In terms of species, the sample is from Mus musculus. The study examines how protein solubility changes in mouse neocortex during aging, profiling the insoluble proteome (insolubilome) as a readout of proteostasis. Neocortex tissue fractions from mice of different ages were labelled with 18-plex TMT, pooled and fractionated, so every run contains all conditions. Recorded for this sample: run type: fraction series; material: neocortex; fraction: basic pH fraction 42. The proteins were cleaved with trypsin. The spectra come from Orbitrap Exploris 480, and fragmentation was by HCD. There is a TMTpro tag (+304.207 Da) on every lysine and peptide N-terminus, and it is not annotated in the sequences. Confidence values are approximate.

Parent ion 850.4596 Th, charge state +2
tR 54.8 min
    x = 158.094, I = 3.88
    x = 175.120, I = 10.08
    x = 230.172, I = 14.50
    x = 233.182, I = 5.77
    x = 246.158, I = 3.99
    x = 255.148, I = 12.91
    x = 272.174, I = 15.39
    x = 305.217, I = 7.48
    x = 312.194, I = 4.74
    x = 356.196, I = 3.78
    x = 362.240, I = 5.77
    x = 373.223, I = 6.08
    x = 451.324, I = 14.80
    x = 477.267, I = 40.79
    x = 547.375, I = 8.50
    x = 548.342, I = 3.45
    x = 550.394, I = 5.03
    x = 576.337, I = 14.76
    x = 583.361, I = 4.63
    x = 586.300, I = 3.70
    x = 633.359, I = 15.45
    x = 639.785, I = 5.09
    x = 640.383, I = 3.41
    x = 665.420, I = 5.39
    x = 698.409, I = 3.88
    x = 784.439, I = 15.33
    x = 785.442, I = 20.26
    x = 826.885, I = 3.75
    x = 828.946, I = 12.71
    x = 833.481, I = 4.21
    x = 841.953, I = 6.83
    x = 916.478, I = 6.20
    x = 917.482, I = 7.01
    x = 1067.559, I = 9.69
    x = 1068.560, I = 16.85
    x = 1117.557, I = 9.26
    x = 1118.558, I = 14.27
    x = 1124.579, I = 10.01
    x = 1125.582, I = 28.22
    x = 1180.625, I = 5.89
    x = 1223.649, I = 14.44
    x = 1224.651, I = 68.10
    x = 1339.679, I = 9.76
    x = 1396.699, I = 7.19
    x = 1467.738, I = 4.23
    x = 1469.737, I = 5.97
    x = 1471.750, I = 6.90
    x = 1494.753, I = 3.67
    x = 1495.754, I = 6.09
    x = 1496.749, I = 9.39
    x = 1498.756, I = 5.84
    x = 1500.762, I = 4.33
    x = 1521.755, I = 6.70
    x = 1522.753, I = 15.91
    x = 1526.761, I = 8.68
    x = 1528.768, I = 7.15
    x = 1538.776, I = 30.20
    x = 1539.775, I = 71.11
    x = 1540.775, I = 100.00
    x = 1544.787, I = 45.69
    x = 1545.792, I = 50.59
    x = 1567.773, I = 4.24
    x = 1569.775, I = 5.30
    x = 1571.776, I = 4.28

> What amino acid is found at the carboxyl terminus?
The residue is arginine (R).

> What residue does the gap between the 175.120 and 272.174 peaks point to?
Difference 97.054, in line with proline (P) (residue mass 97.053).

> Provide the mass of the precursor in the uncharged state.
Neutral mass: 1698.905 Da; formula: (m/z − 1.00728) × 2.

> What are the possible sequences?
GDVGPGESGGPLTPR
ID confidence: confident, 99%
Alternative assignments: none

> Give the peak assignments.
- y(1)-NH3, 158.094
- y(1), 175.120
- y(2)-NH3, 255.148
- y(2), 272.174
- intact tag, 305.217
- internal PLT, 312.194
- y(3)-NH3, 356.196
- b(1), 362.240
- y(3), 373.223
- b(2), 477.267
- a(3), 548.342
- b(3), 576.337
- y(5), 583.361
- b(4), 633.359
- y(6), 640.383
- y(8), 784.439
- b(7), 916.478
- b(7)+i, 917.482
- y(11), 1067.559
- b(10), 1117.557
- y(12), 1124.579
- y(13), 1223.649

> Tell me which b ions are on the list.
b1, b2, b3, b4, b7 and b10.

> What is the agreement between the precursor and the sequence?
From the calculated m/z, 850.4504, an error of +10.9 ppm follows.